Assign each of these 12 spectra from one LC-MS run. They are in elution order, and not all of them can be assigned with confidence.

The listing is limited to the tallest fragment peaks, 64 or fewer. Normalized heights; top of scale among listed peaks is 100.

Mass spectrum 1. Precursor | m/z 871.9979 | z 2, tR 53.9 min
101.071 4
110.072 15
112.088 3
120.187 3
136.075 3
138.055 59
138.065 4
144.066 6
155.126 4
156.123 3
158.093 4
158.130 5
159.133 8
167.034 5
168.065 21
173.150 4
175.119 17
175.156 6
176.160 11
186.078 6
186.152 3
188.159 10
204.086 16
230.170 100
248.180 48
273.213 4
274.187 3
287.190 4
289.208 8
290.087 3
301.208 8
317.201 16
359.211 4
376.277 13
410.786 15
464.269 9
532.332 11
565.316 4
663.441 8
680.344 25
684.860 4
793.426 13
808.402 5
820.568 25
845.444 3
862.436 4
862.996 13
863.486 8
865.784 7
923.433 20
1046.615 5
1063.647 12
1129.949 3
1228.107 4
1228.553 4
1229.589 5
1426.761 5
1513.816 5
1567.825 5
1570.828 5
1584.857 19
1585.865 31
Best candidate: (tmt)-SFTDQDSK(tmt)K(tmt)
Posterior probability: 0.99
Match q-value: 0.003 | Measured neutral mass: 1741.981 Da | Specificity: one end was not made by the enzyme
Marked peaks:
m/z 376.28: y1
m/z 820.57: y3
m/z 1063.65: y5
m/z 532.33: y5++
m/z 317.20: b1
m/z 464.27: b2
m/z 565.32: b3
m/z 680.34: b4
m/z 808.40: b5
m/z 923.43: b6
m/z 1046.62: y5-NH3
m/z 289.21: a1
m/z 863.00: precursor-H2O++
m/z 863.49: precursor-NH3++
m/z 101.07: Imm-Q
m/z 230.17: tag ion

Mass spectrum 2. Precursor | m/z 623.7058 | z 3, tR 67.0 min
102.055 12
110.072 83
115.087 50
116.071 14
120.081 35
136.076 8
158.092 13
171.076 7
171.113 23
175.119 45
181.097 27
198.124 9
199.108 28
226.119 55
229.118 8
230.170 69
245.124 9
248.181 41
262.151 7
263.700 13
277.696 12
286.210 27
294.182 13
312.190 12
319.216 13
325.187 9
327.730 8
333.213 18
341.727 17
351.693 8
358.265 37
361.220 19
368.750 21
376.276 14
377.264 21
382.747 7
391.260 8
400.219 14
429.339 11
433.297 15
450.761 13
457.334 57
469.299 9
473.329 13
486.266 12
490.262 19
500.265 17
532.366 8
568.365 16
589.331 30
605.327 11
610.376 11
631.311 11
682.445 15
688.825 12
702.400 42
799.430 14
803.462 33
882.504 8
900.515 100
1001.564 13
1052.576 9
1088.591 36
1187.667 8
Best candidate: (tmt)-KVPQVSTPTLVEVSR
Posterior probability: 0.90
Other candidates: K(tmt)VPQVSTPTLVEVSR (0.10)
Positional isomers that this scan does not fully resolve.
Measured neutral mass: 1868.096 Da
Marked peaks, assuming the first:
m/z 175.12: y1
m/z 262.15: y2
m/z 361.22: y3
m/z 490.26: y4
m/z 589.33: y5
m/z 803.46: y7
m/z 900.52: y8
m/z 450.76: y8++
m/z 1001.56: y9
m/z 1088.59: y10
m/z 1187.67: y11
m/z 358.27: b1
m/z 457.33: b2
m/z 277.70: b3++
m/z 682.45: b4
m/z 341.73: b4++
m/z 391.26: b5++
m/z 158.09: y1-NH3
m/z 245.12: y2-NH3
m/z 882.50: y8-H2O
m/z 333.21: b4-NH3++
m/z 382.75: b5-NH3++
m/z 429.34: a2
m/z 294.18: int PTL-H2O
m/z 312.19: int PTL
m/z 325.19: int VPQ
m/z 102.06: Imm-E
m/z 230.17: tag ion

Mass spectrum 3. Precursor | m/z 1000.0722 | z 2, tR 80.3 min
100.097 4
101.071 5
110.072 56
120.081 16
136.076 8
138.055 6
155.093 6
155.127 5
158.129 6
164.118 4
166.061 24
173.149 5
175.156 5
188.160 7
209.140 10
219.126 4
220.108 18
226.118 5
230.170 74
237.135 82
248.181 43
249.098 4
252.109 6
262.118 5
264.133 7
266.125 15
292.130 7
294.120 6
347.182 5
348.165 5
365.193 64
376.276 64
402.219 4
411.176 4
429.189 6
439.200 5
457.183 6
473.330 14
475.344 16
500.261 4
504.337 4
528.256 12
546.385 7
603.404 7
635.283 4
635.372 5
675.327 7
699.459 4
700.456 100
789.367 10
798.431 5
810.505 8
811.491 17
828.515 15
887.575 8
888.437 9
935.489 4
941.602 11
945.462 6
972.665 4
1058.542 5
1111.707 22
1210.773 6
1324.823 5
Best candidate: VHQYFNVGLIQPGAVK(tmt)
Posterior probability: 0.99
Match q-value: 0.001 | Protein match: Complement C3 (C3, Q2UVX4) | Measured neutral mass: 1998.130 Da
Marked peaks:
m/z 376.28: y1
m/z 475.34: y2
m/z 546.39: y3
m/z 603.40: y4
m/z 700.46: y5
m/z 828.52: y6
m/z 941.60: y7
m/z 1111.71: y9
m/z 1210.77: y10
m/z 1324.82: y11
m/z 237.14: b2
m/z 365.19: b3
m/z 528.26: b4
m/z 675.33: b5
m/z 789.37: b6
m/z 888.44: b7
m/z 945.46: b8
m/z 1058.54: b9
m/z 811.49: y6-NH3
m/z 219.13: b2-H2O
m/z 347.18: b3-H2O
m/z 348.17: b3-NH3
m/z 209.14: a2
m/z 500.26: a4
m/z 226.12: int QP
m/z 262.12: int FN
m/z 264.13: int QY-CO
m/z 266.13: int HQ
m/z 292.13: int QY
m/z 429.19: int HQY
m/z 439.20: int QYF
m/z 101.07: Imm-Q
m/z 110.07: Imm-H
m/z 120.08: Imm-F
m/z 136.08: Imm-Y
m/z 230.17: tag ion

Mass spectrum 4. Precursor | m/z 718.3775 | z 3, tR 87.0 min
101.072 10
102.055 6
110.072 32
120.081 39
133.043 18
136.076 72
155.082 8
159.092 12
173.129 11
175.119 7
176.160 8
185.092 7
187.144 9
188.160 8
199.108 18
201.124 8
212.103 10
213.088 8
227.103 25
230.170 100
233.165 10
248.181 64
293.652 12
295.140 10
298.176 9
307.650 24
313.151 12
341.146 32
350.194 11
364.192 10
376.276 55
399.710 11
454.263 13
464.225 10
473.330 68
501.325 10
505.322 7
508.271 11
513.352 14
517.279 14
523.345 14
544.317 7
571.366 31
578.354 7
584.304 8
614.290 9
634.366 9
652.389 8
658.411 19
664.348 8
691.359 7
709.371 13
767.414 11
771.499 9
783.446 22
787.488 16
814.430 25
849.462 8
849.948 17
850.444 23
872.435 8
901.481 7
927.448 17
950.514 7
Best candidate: (tmt)-YAASSYLSLTSSDW(ox)K(tmt)
Posterior probability: 0.40
Measured neutral mass: 2152.111 Da
Marked peaks:
m/z 376.28: y1
m/z 578.35: y2
m/z 709.37: b5
m/z 872.44: b6
m/z 691.36: b5-H2O
m/z 136.08: Imm-Y
m/z 159.09: Imm-W
m/z 230.17: tag ion

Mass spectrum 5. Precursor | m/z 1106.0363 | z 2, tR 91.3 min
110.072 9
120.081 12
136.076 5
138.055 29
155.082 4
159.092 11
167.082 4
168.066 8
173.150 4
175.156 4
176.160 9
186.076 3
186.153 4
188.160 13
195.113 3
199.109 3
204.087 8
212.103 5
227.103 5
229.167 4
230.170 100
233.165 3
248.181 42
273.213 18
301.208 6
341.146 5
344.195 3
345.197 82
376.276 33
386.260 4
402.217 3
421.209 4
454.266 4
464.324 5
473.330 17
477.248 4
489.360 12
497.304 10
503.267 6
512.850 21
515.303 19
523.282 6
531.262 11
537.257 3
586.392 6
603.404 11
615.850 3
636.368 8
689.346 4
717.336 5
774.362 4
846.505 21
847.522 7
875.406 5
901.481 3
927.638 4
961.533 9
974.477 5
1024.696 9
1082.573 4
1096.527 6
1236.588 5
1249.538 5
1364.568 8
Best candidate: (tmt)-N(deam)GEWGTVC(cam)DDGWNLK(tmt) picked at isotope +1
Posterior probability: 0.70
Measured neutral mass: 2210.058 Da (M+1 peak)
Marked peaks:
m/z 376.28: y1
m/z 489.36: y2
m/z 603.40: y3
m/z 846.51: y5
m/z 961.53: y6
m/z 1236.59: y8
m/z 345.20: b1
m/z 402.22: b2
m/z 531.26: b3
m/z 717.34: b4
m/z 774.36: b5
m/z 875.41: b6
m/z 974.48: b7
m/z 1249.54: b9
m/z 1364.57: b10
m/z 503.27: a3
m/z 689.35: a4
m/z 1096.53: precursor-H2O++
m/z 159.09: Imm-W
m/z 230.17: tag ion

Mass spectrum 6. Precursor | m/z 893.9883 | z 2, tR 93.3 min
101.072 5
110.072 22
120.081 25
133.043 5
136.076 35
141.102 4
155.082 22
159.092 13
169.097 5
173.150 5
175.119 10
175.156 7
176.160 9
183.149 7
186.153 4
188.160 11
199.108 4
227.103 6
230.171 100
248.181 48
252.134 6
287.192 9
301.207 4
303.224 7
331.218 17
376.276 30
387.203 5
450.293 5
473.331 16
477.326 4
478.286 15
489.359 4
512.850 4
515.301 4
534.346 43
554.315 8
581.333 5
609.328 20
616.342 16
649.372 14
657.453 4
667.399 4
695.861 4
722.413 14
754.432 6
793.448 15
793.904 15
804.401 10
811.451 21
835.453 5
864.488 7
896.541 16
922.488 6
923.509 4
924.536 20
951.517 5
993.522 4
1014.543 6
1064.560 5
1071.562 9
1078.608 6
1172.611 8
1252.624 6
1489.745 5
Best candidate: (tmt)-TFMLAASWN(deam)GTK(tmt) picked at isotope +1
Posterior probability: 0.90
Measured neutral mass: 1785.962 Da (M+1 peak)
Marked peaks:
m/z 376.28: y1
m/z 477.33: y2
m/z 534.35: y3
m/z 649.37: y4
m/z 835.45: y5
m/z 922.49: y6
m/z 993.52: y7
m/z 1064.56: y8
m/z 331.22: b1
m/z 478.29: b2
m/z 609.33: b3
m/z 722.41: b4
m/z 793.45: b5
m/z 864.49: b6
m/z 951.52: b7
m/z 1252.62: b9
m/z 303.22: a1
m/z 450.29: a2
m/z 581.33: a3
m/z 120.08: Imm-F
m/z 159.09: Imm-W
m/z 230.17: tag ion

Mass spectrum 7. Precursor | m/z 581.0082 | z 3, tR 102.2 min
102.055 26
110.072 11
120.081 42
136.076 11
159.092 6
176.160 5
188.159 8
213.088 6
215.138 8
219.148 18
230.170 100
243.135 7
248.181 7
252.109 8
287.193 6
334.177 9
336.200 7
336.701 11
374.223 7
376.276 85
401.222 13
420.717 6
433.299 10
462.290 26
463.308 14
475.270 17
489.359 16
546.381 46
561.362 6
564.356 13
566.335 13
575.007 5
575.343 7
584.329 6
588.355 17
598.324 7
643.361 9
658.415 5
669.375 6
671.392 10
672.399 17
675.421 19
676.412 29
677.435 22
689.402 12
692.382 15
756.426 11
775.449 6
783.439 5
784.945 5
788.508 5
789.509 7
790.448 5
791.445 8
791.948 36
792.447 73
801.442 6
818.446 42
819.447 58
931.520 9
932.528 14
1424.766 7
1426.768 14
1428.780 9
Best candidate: (tmt)-GSTLTEILEGLK(tmt), carrying a sodium ion in place of a proton (+21.982 Da) at an undetermined site
Posterior probability: 0.90
Measured neutral mass: 1740.003 Da
Marked peaks:
m/z 376.28: y1
m/z 489.36: y2
m/z 546.38: y3
m/z 462.29: y6++
m/z 287.19: b1
m/z 374.22: b2
m/z 475.27: b3
m/z 588.36: b4
m/z 689.40: b5
m/z 818.45: b6
m/z 931.52: b7
m/z 671.39: b5-H2O
m/z 790.45: a6
m/z 575.01: precursor-H2O+++
m/z 102.06: Imm-E
m/z 230.17: tag ion
m/z 575.34: precursor-H2O+++ iso1

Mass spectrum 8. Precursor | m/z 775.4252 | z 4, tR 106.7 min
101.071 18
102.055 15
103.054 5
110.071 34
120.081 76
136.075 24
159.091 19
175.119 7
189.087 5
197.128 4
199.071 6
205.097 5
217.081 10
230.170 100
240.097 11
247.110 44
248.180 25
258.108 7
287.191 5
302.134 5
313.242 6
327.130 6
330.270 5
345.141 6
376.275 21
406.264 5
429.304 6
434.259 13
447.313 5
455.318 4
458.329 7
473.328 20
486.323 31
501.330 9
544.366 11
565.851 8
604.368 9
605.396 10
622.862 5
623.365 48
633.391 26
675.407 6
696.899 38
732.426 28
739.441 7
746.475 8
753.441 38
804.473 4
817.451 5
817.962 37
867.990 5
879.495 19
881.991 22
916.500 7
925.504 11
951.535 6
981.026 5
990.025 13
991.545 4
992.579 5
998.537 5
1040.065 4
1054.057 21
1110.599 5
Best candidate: (tmt)-GFPIK(tmt)EDFLEQSEQLFGAK(tmt)PM
Posterior probability: 0.99
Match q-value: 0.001 | Protein match: Alpha-2-antiplasmin (SERPINF2, P28800) | Measured neutral mass: 3097.672 Da | Specificity: one end was not made by the enzyme
Marked peaks:
m/z 247.11: y2
m/z 604.37: y3
m/z 675.41: y4
m/z 732.43: y5
m/z 879.50: y6
m/z 992.58: y7
m/z 287.19: b1
m/z 434.26: b2
m/z 501.33: b5++
m/z 565.85: b6++
m/z 623.37: b7++
m/z 696.90: b8++
m/z 753.44: b9++
m/z 817.96: b10++
m/z 881.99: b11++
m/z 925.50: b12++
m/z 990.03: b13++
m/z 1054.06: b14++
m/z 1110.60: b15++
m/z 951.54: b19+++
m/z 916.50: b12-H2O++
m/z 981.03: b13-H2O++
m/z 406.26: a2
m/z 189.09: int SE-CO
m/z 199.07: int SE-H2O
m/z 205.10: int FG
m/z 217.08: int SE
m/z 240.10: int EQ-H2O
m/z 258.11: int EQ
m/z 327.13: int EQS-H2O
m/z 345.14: int EQS
m/z 429.30: int AK(tmt)
m/z 455.32: int K(tmt)P
m/z 486.32: int GAK(tmt)
m/z 633.39: int FGAK(tmt)
m/z 101.07: Imm-Q
m/z 102.06: Imm-E
m/z 120.08: Imm-F
m/z 230.17: tag ion

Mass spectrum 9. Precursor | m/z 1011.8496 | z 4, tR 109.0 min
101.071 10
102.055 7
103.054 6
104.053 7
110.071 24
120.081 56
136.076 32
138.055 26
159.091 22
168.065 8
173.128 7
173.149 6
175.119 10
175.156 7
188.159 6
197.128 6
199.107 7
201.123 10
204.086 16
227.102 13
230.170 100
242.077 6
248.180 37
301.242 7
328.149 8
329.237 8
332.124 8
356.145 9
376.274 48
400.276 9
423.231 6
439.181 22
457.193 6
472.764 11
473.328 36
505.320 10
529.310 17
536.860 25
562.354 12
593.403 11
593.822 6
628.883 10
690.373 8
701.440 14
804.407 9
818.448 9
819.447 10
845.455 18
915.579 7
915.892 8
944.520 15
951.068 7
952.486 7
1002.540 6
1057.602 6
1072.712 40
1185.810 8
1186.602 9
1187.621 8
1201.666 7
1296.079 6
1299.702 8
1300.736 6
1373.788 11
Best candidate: (tmt)-VAESTQVLELPFK(tmt)GDDITMVLILPK(tmt)LEK(tmt) picked at isotope +1
Posterior probability: 0.90
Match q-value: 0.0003 | Protein match: Antithrombin-III (SERPINC1, P41361) | Measured neutral mass: 4043.369 Da (M+1 peak)
Marked peaks:
m/z 376.27: y1
m/z 505.32: y2
m/z 1072.71: y5
m/z 536.86: y5++
m/z 1185.81: y6
m/z 593.40: y6++
m/z 329.24: b1
m/z 400.28: b2
m/z 529.31: b3
m/z 845.46: b6
m/z 944.52: b7
m/z 1057.60: b8
m/z 951.07: b13++
m/z 1201.67: b18++
m/z 301.24: a1
m/z 562.35: int FK(tmt)G
m/z 101.07: Imm-Q
m/z 102.06: Imm-E
m/z 104.05: Imm-M
m/z 120.08: Imm-F
m/z 230.17: tag ion

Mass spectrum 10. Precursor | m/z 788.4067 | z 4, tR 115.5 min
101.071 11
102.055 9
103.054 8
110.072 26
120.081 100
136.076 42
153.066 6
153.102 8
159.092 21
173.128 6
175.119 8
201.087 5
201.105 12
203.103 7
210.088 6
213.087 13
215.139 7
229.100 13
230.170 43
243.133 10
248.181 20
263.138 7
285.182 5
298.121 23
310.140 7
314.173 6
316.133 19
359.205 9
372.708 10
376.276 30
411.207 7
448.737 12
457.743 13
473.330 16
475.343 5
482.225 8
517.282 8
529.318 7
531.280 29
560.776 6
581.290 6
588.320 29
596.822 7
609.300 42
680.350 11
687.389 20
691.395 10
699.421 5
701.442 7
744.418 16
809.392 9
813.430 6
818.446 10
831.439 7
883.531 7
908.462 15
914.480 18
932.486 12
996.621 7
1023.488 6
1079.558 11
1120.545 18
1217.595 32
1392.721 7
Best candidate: (tmt)-GTEAVGSTFLEAIPMSLPPDVEFNRPF
Posterior probability: 0.99
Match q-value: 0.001 | Protein match: Alpha-1-antiproteinase (SERPINA1, P34955) | Measured neutral mass: 3149.598 Da | Specificity: one end was not made by the enzyme
Marked peaks:
m/z 263.14: y2
m/z 680.35: y5
m/z 809.39: y6
m/z 908.46: y7
m/z 1023.49: y8
m/z 1120.55: y9
m/z 560.78: y9++
m/z 1217.60: y10
m/z 609.30: y10++
m/z 517.28: b3
m/z 588.32: b4
m/z 687.39: b5
m/z 831.44: b7
m/z 932.49: b8
m/z 1079.56: b9
m/z 1392.72: b12
m/z 813.43: b7-H2O
m/z 914.48: b8-H2O
m/z 201.09: int EA
m/z 201.11: int PM-CO
m/z 213.09: int PD
m/z 215.14: int LE-CO
m/z 229.10: int PM
m/z 243.13: int LE
m/z 298.12: int PMS-H2O
m/z 310.14: int PPD
m/z 314.17: int LEA
m/z 316.13: int PMS
m/z 102.06: Imm-E
m/z 120.08: Imm-F
m/z 230.17: tag ion

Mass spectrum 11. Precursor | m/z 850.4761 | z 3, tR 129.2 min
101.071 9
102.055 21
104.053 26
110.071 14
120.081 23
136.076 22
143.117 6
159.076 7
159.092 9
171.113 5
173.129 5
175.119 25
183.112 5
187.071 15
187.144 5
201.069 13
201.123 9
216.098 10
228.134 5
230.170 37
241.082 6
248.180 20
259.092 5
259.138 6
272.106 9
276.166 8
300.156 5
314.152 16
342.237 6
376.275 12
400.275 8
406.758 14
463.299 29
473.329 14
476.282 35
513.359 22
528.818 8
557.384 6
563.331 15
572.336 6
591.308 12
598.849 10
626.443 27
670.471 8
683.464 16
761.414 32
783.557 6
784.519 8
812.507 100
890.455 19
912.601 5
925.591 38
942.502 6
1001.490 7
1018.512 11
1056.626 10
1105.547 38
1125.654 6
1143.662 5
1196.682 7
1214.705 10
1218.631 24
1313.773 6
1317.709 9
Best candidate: (tmt)-GLLIGEIM(ox)SAVLSQEGIDSLTR picked at isotope +2
Posterior probability: 0.95
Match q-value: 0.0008 | Protein match: Complement component 5 (C5, A0A0F6QMJ3) | Measured neutral mass: 2548.406 Da (M+2 peak)
Marked peaks:
m/z 175.12: y1
m/z 276.17: y2
m/z 476.28: y4
m/z 591.31: y5
m/z 761.41: y7
m/z 890.46: y8
m/z 1018.51: y9
m/z 1105.55: y10
m/z 1218.63: y11
m/z 1317.71: y12
m/z 400.28: b2
m/z 513.36: b3
m/z 626.44: b4
m/z 683.46: b5
m/z 812.51: b6
m/z 925.59: b7
m/z 259.14: y2-NH3
m/z 1001.49: y9-NH3
m/z 143.12: int IG-CO
m/z 159.08: int SA
m/z 171.11: int IG
m/z 173.13: int LS-CO
m/z 183.11: int LS-H2O
m/z 187.07: int GE
m/z 201.12: int LS
m/z 216.10: int SQ
m/z 300.16: int IGE
m/z 101.07: Imm-Q
m/z 102.06: Imm-E
m/z 104.05: Imm-M
m/z 230.17: tag ion

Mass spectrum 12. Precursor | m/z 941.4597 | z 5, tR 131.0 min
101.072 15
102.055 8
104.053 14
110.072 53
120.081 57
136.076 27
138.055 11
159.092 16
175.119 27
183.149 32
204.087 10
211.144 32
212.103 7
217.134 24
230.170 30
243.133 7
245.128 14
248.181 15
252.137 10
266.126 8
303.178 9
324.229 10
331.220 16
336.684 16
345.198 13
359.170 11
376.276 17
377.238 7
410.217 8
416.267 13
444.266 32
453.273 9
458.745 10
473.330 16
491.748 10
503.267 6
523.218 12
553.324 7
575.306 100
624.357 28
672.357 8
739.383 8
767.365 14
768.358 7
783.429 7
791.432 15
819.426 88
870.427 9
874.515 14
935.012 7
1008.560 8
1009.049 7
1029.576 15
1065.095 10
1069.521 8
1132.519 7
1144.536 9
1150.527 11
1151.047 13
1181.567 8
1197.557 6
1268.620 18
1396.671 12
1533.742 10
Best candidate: (tmt)-N(deam)VMPFPLLEPFNFHDVFQPFYDMIHQAQQAMDAHLQR picked at isotope +1
Posterior probability: 0.90
Protein match: Clusterin (CLU, P17697) | Measured neutral mass: 4702.262 Da (M+1 peak)
Marked peaks:
m/z 175.12: y1
m/z 303.18: y2
m/z 416.27: y3
m/z 553.32: y4
m/z 624.36: y5
m/z 739.38: y6
m/z 870.43: y7
m/z 1069.52: y9
m/z 1268.62: y11
m/z 1396.67: y12
m/z 1533.74: y13
m/z 767.37: y13++
m/z 1150.53: y19++
m/z 1144.54: y28+++
m/z 345.20: b1
m/z 444.27: b2
m/z 575.31: b3
m/z 672.36: b4
m/z 819.43: b5
m/z 1029.58: b7
m/z 791.43: a5
m/z 183.15: int PL-CO
m/z 211.14: int PL
m/z 217.13: int PF-CO
m/z 243.13: int LE
m/z 245.13: int PF
m/z 266.13: int HQ
m/z 324.23: int PLL
m/z 359.17: int PFN
m/z 453.27: int PLLE
m/z 523.22: int PFYD
m/z 101.07: Imm-Q
m/z 102.06: Imm-E
m/z 104.05: Imm-M
m/z 110.07: Imm-H
m/z 120.08: Imm-F
m/z 136.08: Imm-Y
m/z 230.17: tag ion

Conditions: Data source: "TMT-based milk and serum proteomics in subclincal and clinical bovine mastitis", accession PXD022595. Taxonomy: Bos taurus. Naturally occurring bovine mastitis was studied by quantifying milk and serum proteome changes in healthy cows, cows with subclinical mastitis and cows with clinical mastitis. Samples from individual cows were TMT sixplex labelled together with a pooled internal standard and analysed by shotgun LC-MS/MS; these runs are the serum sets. BCA protein assay; 35 µg protein reduced (DTT), alkylated (IAA), acetone-precipitated, trypsin-digested; TMT sixplex labelling with pooled internal standard; DDA LC-MS/MS on Q Exactive. Experimental condition: material: serum. Enzyme used for proteolysis: trypsin. Measured on Q Exactive.